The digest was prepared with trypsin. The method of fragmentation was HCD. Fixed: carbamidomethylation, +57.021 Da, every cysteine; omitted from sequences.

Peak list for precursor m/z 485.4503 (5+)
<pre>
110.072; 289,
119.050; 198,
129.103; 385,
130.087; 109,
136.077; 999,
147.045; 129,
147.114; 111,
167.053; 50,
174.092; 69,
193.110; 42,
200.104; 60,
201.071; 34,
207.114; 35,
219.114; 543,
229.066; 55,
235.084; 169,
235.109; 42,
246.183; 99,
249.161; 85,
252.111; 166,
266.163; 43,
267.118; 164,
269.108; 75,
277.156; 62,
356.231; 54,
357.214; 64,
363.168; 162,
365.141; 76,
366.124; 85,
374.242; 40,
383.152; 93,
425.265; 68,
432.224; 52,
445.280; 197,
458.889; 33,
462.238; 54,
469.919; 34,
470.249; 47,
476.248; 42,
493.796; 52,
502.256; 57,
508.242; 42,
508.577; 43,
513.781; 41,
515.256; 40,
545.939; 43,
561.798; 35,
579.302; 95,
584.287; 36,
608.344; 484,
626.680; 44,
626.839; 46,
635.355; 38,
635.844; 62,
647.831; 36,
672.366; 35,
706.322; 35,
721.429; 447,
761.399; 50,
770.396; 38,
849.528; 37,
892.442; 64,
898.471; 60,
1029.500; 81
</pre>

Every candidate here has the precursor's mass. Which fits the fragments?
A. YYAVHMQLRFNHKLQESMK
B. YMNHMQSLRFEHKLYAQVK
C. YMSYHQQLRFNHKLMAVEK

Candidate B: YMNHMQSLRFEHKLYAQVK.

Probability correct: 99%
What each peak is: y1 = 147.11, y2 = 246.18, y3 = 374.24, y4 = 445.28, y5 = 608.34, y6 = 721.43, y7 = 849.53, y7(2+) = 425.27, y8(2+) = 493.80, y15(3+) = 626.68, y16(3+) = 672.37, y1-H2O = 129.10, y1-NH3 = 130.09, y3-H2O = 356.23, y3-NH3 = 357.21, a2 = 267.12, internal AQ = 200.10, internal YA-CO = 207.11, internal YA = 235.11, internal LY-CO = 249.16, internal NH = 252.11, internal HK = 266.16, internal HM = 269.11, internal LY = 277.16, internal YAQ = 363.17, internal MNH = 383.15, internal YAQV = 462.24, Imm-H = 110.07, Imm-Y = 136.08